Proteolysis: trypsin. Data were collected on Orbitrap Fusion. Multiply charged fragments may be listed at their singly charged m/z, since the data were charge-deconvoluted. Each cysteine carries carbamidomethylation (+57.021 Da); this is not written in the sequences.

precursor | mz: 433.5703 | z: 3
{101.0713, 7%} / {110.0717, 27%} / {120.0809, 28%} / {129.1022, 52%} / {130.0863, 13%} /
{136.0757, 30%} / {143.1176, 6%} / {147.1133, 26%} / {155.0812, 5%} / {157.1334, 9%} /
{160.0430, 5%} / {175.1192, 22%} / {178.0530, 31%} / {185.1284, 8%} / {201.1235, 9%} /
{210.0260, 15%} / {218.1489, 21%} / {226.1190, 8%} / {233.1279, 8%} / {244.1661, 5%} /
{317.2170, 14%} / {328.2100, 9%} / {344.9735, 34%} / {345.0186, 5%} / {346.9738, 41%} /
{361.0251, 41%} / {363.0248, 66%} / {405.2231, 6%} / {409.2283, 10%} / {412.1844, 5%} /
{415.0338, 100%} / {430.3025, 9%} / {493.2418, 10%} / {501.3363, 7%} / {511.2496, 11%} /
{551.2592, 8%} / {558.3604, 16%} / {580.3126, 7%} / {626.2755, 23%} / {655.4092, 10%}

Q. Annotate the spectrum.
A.
y1	147.1133
y2	218.1489
y3	317.2170
y4	430.3025
y5	501.3363
y6	558.3604
y7	655.4092
y7²⁺	328.2100
y1-H2O	129.1022
y1-NH3	130.0863
y2-NH3	201.1235
b4-H2O	412.1844
b5-H2O	511.2496
b6-H2O	626.2755
internal PGA	226.1190

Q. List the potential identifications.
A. EGDKVDPGAIVAK - 0.99

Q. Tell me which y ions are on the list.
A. y1, y2, y3, y4, y5, y6 and y7.